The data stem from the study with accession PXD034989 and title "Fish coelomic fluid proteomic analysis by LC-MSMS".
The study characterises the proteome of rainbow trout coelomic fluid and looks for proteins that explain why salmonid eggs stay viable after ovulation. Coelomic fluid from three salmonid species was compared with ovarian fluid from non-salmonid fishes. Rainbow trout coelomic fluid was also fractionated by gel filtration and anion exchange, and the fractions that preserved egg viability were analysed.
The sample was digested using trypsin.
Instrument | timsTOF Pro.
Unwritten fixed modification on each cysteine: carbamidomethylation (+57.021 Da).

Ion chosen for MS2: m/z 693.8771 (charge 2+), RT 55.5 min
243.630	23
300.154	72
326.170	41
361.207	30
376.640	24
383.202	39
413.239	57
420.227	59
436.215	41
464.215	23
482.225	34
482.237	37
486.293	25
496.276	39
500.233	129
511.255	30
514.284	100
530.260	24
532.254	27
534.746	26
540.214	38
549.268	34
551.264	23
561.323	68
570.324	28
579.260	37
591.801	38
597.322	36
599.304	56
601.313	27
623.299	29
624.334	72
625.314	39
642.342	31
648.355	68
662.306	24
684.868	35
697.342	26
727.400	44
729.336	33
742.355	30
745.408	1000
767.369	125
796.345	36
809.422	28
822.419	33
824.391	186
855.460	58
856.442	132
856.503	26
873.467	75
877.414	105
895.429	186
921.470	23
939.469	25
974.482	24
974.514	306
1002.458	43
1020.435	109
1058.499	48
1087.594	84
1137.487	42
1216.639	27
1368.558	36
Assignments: y3 +DVK 361.207; y5 +SL 561.323; y6 +S 648.355; y7 +P 745.408; y8 +Q 873.467; y9 +T 974.514; y10 +L 1087.594; y11 +E 1216.639; b3 +GLE 300.154; b4 +L 413.239; b5 +T 514.284; b6 +Q 642.342; y7-H2O 727.400; y8-H2O 855.460; y8-NH3 856.442; b5-H2O 496.276; b6-H2O 624.334; b6-NH3 625.314; a5 486.293; parent-H2O++ 684.868; PSSLD internal 500.233; PSSLDV internal 599.304
Putative peptide: GLELTQPSSLDVK (prob. 99%)
Elemental formula: C60H103N15O22
Cleavages seen: 8 of 12
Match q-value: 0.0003
Observed mass: 1385.740 Da
Residues whose order the peaks leave open: G1-L2, S9-L10, D11-K13
Further peaks fit a co-eluting peptide: SHKEPYYDYAGAFQCLK (3+, m/z 692.99): y3 420.227; b4 482.237; b6 742.355; b8 1020.435